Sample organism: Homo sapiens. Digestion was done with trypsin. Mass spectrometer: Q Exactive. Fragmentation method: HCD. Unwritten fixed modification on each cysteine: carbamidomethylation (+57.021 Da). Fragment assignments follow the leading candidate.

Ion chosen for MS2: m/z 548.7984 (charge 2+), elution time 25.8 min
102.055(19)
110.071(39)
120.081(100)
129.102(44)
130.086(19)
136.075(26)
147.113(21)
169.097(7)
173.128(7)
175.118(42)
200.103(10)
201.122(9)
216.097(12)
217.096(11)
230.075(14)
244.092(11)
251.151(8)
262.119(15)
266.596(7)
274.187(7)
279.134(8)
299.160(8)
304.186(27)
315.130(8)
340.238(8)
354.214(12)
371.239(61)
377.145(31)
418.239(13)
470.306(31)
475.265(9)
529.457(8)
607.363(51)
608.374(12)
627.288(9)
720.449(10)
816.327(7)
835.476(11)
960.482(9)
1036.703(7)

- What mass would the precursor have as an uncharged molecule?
  Mass (neutral) 1095.582 Da, computed as (m/z − 1.00728) × 2.

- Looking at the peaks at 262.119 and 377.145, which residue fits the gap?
  The gap amounts to 115.026; the matching residue is aspartate (D) at residue mass 115.027.

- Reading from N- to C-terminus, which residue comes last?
  R = arginine.

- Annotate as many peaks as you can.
  120.081 F immonium; 371.239 y3; 607.363 y5; 175.118 y1; 110.071 H immonium; 470.306 y4; 377.145 b3; 304.186 y5++; 262.119 b2; 230.075 internal-ND; 418.239 y7++; 354.214 y3-NH3; 835.476 y7; 720.449 y6; 627.288 b5; 475.265 y8++; 251.151 internal-IH; 274.187 y2

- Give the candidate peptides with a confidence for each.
  FNDIHVPVR - confident, 99%